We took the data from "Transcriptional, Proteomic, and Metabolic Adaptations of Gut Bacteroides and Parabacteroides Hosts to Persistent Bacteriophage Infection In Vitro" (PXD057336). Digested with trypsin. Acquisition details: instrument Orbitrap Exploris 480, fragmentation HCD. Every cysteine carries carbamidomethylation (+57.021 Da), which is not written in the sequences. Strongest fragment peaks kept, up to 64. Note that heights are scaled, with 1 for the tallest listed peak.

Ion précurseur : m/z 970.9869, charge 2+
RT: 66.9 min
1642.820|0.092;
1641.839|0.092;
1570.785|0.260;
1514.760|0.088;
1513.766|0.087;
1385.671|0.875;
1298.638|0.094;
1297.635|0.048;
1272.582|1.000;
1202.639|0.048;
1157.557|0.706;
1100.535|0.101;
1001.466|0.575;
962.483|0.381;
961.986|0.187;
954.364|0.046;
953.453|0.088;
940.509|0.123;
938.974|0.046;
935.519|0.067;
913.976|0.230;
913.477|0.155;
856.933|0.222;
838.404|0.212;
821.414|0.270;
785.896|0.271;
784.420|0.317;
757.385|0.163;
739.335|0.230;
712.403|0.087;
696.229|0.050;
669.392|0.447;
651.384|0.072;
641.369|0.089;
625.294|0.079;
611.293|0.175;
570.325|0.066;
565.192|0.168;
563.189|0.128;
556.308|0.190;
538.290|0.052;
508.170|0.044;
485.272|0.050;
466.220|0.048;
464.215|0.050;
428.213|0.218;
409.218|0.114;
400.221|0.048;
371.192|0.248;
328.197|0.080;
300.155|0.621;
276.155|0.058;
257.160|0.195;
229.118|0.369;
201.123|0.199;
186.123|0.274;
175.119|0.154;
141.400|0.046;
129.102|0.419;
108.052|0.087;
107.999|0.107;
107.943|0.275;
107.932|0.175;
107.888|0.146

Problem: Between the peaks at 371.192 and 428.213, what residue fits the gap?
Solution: The gap equals 57.021 and corresponds to glycine (G), which has a residue mass of 57.021.

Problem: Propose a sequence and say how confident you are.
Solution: DLAAGKIDGVYVNSEYAR
ID confidence: 0.99

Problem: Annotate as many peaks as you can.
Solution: 175.119 y1; 186.123 internal-GK; 201.123 a2; 229.118 b2; 257.160 internal-AGK; 300.155 b3; 328.197 internal-AAGK; 371.192 b4; 400.221 a5; 409.218 y3; 428.213 b5; 464.215 internal-YVNS; 556.308 b6; 625.294 y5; 651.384 b7-H2O; 669.392 b7; 739.335 y6; 757.385 y13²⁺; 784.420 b8; 785.896 y14²⁺; 821.414 y15²⁺; 838.404 y7; 856.933 y16²⁺; 913.477 y17²⁺; 913.976 y17²⁺ iso1; 940.509 b10; 961.986 prec-H2O²⁺; 962.483 prec-NH3²⁺; 1001.466 y8; 1100.535 y9; 1157.557 y10; 1202.639 b12; 1272.582 y11; 1385.671 y12; 1513.766 y13; 1514.760 y13 iso1; 1570.785 y14